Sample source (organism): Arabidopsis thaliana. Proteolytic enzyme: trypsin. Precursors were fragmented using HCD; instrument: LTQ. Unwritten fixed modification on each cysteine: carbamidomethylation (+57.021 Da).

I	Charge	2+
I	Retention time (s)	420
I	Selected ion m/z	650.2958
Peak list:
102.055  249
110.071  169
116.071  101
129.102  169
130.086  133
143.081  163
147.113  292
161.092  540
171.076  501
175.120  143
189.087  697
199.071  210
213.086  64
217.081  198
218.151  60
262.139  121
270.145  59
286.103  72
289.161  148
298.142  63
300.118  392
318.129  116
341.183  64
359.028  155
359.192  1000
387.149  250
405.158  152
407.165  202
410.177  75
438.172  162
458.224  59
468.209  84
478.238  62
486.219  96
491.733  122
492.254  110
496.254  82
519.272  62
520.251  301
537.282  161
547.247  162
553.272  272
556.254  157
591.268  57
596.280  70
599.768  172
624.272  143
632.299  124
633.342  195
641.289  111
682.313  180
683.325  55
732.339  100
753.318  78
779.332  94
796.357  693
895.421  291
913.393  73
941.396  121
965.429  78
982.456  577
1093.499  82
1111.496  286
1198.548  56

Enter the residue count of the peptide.
Its length is 12 residues.

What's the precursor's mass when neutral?
It comes to 1298.577 Da, via (m/z − 1.00728) × 2.

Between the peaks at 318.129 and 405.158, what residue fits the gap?
Taking the difference yields 87.029, in agreement with serine (S), residue mass 87.032.

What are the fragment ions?
y1 +K at 147.11, y2 +D at 262.14, y3 +P at 359.19, y4 +H at 496.25, y5 +G at 553.27, y6 +E at 682.31, y7 +N at 796.36, y8 +V at 895.42, y9 +S at 982.46, y9++ at 491.73, y10 +E at 1111.50, y10++ at 556.25, y11++ +S at 599.77, b2 +TS at 189.09, b3 +E at 318.13, b4 +S at 405.16, b9 at 941.40, y1-H2O at 129.10, y1-NH3 at 130.09, y3-H2O at 341.18, y4-H2O at 478.24, y7-NH3 at 779.33, y9-NH3 at 965.43, y10-H2O++ at 547.25, b2-H2O at 171.08, b3-H2O at 300.12, b4-H2O at 387.15, b5-H2O at 486.22, a2 at 161.09, a9 at 913.39, prec-H2O++ at 641.29, SE-H2O internal at 199.07, PD internal at 213.09, SE internal at 217.08, GHPD internal at 407.17, NEGH internal at 438.17, imm(E) at 102.06, imm(H) at 110.07

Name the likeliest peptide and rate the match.
- TSESVNEGHPDK (confidence 99%)

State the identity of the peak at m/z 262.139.
The signal at m/z 262.139 corresponds to y2, namely the last 2 residues (DK), charge 1+.

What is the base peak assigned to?
The signal at m/z 359.192 corresponds to y3, namely the last 3 residues (PDK), charge 1+.

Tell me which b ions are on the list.
b2, b3, b4 and b9.